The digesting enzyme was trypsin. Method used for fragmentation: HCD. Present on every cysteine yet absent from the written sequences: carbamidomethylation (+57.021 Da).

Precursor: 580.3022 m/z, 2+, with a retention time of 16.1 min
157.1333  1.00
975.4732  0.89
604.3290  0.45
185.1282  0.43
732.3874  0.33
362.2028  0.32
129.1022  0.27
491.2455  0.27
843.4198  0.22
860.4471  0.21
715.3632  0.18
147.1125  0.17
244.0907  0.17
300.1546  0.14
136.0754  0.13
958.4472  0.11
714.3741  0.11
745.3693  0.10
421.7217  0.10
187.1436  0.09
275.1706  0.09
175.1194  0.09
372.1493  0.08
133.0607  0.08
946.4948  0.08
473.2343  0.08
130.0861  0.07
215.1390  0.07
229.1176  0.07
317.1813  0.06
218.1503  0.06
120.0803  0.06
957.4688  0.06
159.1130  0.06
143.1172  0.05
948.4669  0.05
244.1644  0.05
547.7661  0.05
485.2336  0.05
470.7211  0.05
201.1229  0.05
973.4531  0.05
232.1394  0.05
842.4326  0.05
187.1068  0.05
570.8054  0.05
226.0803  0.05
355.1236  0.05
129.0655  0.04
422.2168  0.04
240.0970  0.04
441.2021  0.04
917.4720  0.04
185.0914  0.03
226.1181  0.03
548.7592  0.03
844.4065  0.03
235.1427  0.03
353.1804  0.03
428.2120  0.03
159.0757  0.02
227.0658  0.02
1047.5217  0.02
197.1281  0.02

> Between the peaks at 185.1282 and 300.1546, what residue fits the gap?
The gap is 115.0264, which matches aspartate (D), residue mass 115.0269.

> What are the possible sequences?
ALDQQLESGAK, probability 0.99

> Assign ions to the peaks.
129.0655 (int. GA) | 129.1022 (y1-H2O) | 130.0861 (y1-NH3) | 147.1125 (y1) | 157.1333 (a2) | 185.1282 (b2) | 201.1229 (y2-NH3) | 218.1503 (y2) | 229.1176 (int. LD) | 244.0907 (int. DQ) | 275.1706 (y3) | 300.1546 (b3) | 362.2028 (y4) | 372.1493 (int. DQQ) | 421.7217 (y8-H2O(2+)) | 422.2168 (y8-NH3(2+)) | 428.2120 (b4) | 473.2343 (y5-H2O) | 485.2336 (int. LDQQ) | 491.2455 (y5) | 604.3290 (y6) | 714.3741 (y7-H2O) | 715.3632 (y7-NH3) | 732.3874 (y7) | 842.4326 (y8-H2O) | 843.4198 (y8-NH3) | 860.4471 (y8) | 957.4688 (y9-H2O) | 958.4472 (y9-NH3) | 975.4732 (y9)

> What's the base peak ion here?
Identity of m/z 157.1333: a2 - the first 2 residues (AL), charge 1+, minus CO.

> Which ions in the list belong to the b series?
b2, b3 and b4.

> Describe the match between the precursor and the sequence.
m/z calculated: 580.3013. Resulting error: +1.5 ppm.